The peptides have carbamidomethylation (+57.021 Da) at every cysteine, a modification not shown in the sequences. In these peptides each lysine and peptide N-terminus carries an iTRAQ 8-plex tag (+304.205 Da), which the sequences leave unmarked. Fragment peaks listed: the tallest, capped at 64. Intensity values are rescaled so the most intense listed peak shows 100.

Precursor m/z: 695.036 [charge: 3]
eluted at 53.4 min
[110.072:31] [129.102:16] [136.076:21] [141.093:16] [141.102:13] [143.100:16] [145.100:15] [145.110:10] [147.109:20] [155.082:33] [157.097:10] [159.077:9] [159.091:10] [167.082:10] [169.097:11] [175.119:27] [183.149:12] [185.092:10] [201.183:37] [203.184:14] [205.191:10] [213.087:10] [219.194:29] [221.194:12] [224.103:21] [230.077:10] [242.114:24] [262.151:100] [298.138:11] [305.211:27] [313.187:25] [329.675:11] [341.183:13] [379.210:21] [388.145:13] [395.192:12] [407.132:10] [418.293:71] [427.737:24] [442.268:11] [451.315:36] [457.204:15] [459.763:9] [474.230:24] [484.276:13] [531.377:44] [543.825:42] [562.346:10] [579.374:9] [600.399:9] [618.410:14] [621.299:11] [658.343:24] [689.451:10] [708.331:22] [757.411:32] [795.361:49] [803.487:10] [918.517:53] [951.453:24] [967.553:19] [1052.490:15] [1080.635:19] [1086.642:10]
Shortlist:
  LISANDLTGVSSFPDSR [0.99]
Monoisotopic mass: 2082.0900 Da | Intensity explained: 41% | Backbone bonds with an ion: 14 of 16 | Protein: CRAL-TRIO domain-containing protein (PCOR1329_LOCUS52114, A0ABN9UVL2) | Neutral mass: 2082.086 Da | Stretches of unproven order: G9-V10, P14-D15
Annotated peaks:
262.151	y2
418.293	b1
918.517	b6
795.361	y7
531.377	b2
175.119	y1
305.211	whole tag
951.453	y9
474.230	y4
708.331	y6
457.204	y4-NH3
1052.490	y10
618.410	b3
388.145	SAND internal
621.299	y5
689.451	b4
803.487	b5
600.399	b3-H2O

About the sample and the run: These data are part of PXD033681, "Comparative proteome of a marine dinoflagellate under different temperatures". Organism(s): Prorocentrum donghaiense. Conditions of this sample: material: cells; medium: K medium in filtered seawater (30 psu); itraq mix: 19, 22, 25 and 28 °C, two biological replicates each. Proteins were digested with trypsin. The measurements used Q Exactive as the mass spectrometer and HCD for fragmentation.